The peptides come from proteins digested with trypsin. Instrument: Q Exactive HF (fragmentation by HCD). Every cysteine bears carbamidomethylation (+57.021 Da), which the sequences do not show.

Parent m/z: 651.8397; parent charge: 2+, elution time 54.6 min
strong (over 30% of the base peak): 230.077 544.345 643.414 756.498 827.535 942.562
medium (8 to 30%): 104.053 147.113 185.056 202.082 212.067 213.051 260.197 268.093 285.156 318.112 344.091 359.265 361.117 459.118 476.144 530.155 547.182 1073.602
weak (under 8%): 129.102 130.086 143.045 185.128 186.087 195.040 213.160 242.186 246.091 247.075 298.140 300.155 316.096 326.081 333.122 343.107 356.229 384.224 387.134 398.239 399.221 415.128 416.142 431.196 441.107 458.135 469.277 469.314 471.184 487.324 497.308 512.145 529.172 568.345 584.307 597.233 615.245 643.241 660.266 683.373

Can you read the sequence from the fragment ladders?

Precursor m/z 651.8397 at 2+ works out to 1301.665 Da neutral mass.

Take water plus a proton (19.018) as the start and read the y series from the C-terminus:
y1 147.113: +128.095 = K
y2 260.197: +113.084 = L/I
y3 359.265: +99.068 = V
y4 487.324: +128.059 = Q
y5 544.345: +57.021 = G
y6 643.414: +99.069 = V
y7 756.498: +113.084 = L/I
y8 827.535: +71.037 = A
y9 942.562: +115.027 = D
y10 1073.602: +131.040 = M
From the final y ion to the full peptide (MH+): 229.07 = a gap (could be D + N, in either order)

b series read N-terminus first; origin at a proton (1.007):
b2 230.077: +229.070 = a gap (could be D + N, in either order)
b3 361.117: +131.040 = M
b4 476.144: +115.027 = D
b5 547.182: +71.038 = A
b6 660.266: +113.084 = L/I

From these steps alone: [229.070]MDALVGQVLK. Each L may be isoleucine.

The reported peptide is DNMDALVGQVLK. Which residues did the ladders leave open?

- DN: calculated 229.070, observed 229.070
Whole peptide: calculated 1301.665 Da, measured 1301.665.

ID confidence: confident
Interpreted peaks: b2 = 230.077; y5 = 544.345; y6 = 643.414; y9 = 942.562; y7 = 756.498; y8 = 827.535; internal VGQ = 285.156; b3-NH3 = 344.091; y10 = 1073.602; y1 = 147.113; y2 = 260.197; b4-NH3 = 459.118; b5-NH3 = 530.155; b2-H2O = 212.067; a2 = 202.082; b2-NH3 = 213.051; M immonium = 104.053; y3 = 359.265; b5 = 547.182; b4 = 476.144; internal MDA = 318.112; b3 = 361.117; y1-NH3 = 130.086; internal LVGQ = 398.239; internal MD = 247.075; b6-NH3 = 643.241; internal GQ = 186.087; b6 = 660.266; internal DAL = 300.155; internal VGQV = 384.224; y1-H2O = 129.102; y4 = 487.324; internal NM = 246.091; internal DALV = 399.221; y4-H2O = 469.314; b4-H2O = 458.135; b3-H2O = 343.107; internal AL = 185.128; internal MDAL = 431.196; y2-H2O = 242.186; a3 = 333.122; internal LV = 213.160; b5-H2O = 529.172